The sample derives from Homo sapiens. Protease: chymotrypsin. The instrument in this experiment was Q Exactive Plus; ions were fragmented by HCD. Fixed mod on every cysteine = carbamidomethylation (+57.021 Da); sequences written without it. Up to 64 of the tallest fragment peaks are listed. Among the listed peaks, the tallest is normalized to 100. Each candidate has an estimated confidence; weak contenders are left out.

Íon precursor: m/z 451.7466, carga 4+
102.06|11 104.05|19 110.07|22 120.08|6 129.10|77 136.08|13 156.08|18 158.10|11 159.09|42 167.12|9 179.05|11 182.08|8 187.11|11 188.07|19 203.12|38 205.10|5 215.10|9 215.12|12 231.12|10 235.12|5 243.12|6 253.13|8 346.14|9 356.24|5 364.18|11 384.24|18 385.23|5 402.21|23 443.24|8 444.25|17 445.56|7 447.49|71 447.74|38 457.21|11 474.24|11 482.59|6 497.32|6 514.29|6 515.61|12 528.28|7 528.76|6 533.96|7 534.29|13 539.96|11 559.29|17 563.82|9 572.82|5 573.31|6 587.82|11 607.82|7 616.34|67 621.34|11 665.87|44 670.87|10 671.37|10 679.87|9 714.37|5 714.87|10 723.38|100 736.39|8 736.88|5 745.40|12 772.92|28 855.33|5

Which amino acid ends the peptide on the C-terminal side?
Tryptophan (W).

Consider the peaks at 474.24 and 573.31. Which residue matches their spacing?
The residue mass of valine (V) is 99.07, which matches the gap of 99.07.

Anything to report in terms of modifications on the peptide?
No, none to report.

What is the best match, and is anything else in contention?
KMVDVGGQRSERKKW (confidence 0.99)

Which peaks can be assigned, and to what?
imm(E) = 102.06 | imm(M) = 104.05 | imm(W) = 159.09 | int VD-CO = 187.11 | int MV-CO = 203.12 | y1 = 205.10 | int VD = 215.10 | int MV = 231.12 | b2-NH3 = 243.12 | int MVD = 346.14 | y11^3 = 444.25 | p-NH3^4 = 447.49 | p-NH3^4 isotope = 447.74 | b4-NH3 = 457.21 | b4 = 474.24 | y12^3 = 482.59 | y13^3 = 515.61 | b14^3 = 533.96 | b14^3 isotope = 534.29 | y14^3 = 559.29 | b5 = 573.31 | y9^2 = 587.82 | y10-NH3^2 = 607.82 | y10^2 = 616.34 | y11^2 = 665.87 | y12-H2O^2 = 714.37 | y12-NH3^2 = 714.87 | y12^2 = 723.38 | b13^2 = 736.39 | y13^2 = 772.92

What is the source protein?
Guanine nucleotide-binding protein G(z) subunit alpha (GNAZ, P19086), residues 198 to 212.

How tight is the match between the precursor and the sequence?
Error 0.0 ppm vs. calculated m/z 451.7466.

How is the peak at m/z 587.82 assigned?
The ion y9^2 gives the peak at m/z 587.82; it corresponds to the last 9 residues (GQRSERKKW), charge 2+.